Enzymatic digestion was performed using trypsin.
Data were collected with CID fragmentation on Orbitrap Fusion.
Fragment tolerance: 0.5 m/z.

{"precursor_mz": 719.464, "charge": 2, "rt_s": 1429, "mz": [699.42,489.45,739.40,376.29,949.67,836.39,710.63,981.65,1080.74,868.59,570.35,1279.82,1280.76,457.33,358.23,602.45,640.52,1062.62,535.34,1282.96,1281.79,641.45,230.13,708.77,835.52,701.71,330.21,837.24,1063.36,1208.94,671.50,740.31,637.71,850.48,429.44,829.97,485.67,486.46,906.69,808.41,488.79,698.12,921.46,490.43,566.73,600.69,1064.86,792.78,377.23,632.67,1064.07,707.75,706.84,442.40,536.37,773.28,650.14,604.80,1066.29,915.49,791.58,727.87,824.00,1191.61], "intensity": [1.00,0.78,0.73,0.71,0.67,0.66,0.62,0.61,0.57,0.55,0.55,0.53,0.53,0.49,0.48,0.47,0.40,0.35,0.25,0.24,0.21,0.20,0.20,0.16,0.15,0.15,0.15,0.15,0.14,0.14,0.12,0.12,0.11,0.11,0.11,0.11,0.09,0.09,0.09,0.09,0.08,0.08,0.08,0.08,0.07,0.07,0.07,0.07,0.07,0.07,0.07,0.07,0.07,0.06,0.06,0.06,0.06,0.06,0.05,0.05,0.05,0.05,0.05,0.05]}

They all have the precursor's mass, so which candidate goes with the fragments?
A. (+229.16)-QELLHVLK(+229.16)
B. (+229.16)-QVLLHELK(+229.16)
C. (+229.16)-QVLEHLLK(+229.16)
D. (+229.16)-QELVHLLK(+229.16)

C. The matched b and y ions number 8 for A, 10 for B, 14 for C and 11 for D.

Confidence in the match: 0.99
Peak annotations: y1 376.29, y2 489.45, y3 602.45, y4 739.40, y5 868.59, y6 981.65, y7 1080.74, b1 358.23, b2 457.33, b3 570.35, b4 699.42, b5 836.39, b6 949.67, b7 1062.62, y5-H2O 850.48, a1 330.21, a2 429.44, precursor-H2O(2+) 710.63, y1 M+1 377.23, y2 M+1 490.43, y4 M+1 740.31, b5 M+1 837.24